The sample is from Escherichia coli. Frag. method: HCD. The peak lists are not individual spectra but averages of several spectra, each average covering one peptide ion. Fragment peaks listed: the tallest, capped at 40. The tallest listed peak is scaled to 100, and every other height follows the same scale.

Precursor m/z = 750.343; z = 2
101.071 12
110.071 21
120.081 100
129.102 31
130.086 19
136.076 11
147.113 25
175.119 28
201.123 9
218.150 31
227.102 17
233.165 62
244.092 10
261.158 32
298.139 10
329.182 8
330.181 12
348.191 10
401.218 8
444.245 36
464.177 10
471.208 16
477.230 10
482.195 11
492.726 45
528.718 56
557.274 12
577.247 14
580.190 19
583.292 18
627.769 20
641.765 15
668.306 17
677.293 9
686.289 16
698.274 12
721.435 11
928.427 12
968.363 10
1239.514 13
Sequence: FLSALAGENDPEAK with a potassium ion in place of a proton (+37.956 Da); the site is not settled 90%
Protein match: GMP synthase [glutamine-hydrolyzing] (guaA, P04079) | Position in protein: 294-307 | Species: Escherichia coli
Peaks accounted for: {"y1+": 147.113, "y2+": 218.150, "y4+": 444.245, "y9+": 968.363, "y12+": 1239.514, "b2+": 261.158, "b3+": 348.191, "y1-H2O+": 129.102, "y1-NH3+": 130.086, "y2-NH3+": 201.123, "y3-H2O+": 329.182, "y5-NH3+": 580.190, "y13-NH3++": 668.306, "b3-H2O+": 330.181, "b4-H2O+": 401.218, "a2+": 233.165, "int PE": 227.102, "int EN": 244.092, "int PEA": 298.139, "imm F": 120.081}